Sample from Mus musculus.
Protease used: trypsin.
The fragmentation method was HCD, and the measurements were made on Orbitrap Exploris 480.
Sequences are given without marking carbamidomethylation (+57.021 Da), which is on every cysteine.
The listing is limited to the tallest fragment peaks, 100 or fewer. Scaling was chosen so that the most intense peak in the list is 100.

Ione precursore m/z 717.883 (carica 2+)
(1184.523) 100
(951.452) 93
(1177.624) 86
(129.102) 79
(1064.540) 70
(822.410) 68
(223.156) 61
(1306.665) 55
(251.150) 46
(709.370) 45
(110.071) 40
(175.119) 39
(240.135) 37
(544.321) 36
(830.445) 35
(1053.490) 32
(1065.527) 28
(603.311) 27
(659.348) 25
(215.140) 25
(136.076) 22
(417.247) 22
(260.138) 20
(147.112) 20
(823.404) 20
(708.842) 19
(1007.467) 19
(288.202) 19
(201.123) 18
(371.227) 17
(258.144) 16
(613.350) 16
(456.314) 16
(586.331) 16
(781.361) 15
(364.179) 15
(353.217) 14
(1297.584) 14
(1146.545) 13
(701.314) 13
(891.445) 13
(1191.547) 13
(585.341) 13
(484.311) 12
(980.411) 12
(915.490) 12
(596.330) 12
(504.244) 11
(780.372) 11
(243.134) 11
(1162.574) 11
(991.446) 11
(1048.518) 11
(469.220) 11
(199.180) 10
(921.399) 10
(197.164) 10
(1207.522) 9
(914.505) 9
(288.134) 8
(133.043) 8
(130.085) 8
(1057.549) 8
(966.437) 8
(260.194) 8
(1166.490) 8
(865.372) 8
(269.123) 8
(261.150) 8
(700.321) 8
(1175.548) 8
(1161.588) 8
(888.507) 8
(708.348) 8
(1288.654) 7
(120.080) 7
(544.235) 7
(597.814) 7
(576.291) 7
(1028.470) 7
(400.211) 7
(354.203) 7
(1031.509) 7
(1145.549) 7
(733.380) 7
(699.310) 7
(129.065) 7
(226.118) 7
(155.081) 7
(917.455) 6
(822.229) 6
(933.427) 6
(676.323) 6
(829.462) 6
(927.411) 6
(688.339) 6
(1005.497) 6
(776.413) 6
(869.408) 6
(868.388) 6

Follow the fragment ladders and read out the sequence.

The uncharged mass of the precursor at m/z 717.883 (2+) is 1433.751 Da.

y ladder, read from the C-terminal end, beginning with water plus a proton (19.018):
y1 175.119: +156.101 = R
y 544.321: +369.202 = an unread stretch
y 659.348: +115.027 = D
y 822.410: +163.062 = Y
y 951.452: +129.042 = E
y 1064.540: +113.088 = L/I
y 1177.624: +113.084 = L/I
y 1306.665: +129.041 = E
Step from the last y ion to MH+: 128.09 = K

b fragments, read from the N-terminus, starting with one proton (1.007):
b2 258.144: +257.137 = perhaps E + K, or R + T (order unknown)
b3 371.227: +113.083 = L/I
b4 484.311: +113.084 = L/I
b5 613.350: +129.039 = E
b6 776.413: +163.063 = Y
b7 891.445: +115.032 = D

Putting the steps together: KELLEYD[369.202]R. This is not a full sequence. L is written for L/I.

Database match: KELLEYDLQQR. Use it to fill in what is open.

The gap of 369.202 is LQQ, calculated 369.201.
The whole peptide comes to 1433.751 Da, against 1433.751 measured.

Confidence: 0.99
Marked peaks: 175.119 [y_1], 544.321 [y_4], 659.348 [y_5], 822.410 [y_6], 951.452 [y_7], 1064.540 [y_8], 1177.624 [y_9], 1306.665 [y_10], 258.144 [b_2], 371.227 [b_3], 484.311 [b_4], 613.350 [b_5], 776.413 [b_6], 891.445 [b_7], 933.427 [y_7-18], 1288.654 [y_10-18], 240.135 [b_2-18], 353.217 [b_3-18], 354.203 [b_3-17], 596.330 [b_5-17], 456.314 [a_4], 709.370 [precursor-17^2+], 136.076 [imm(Y)]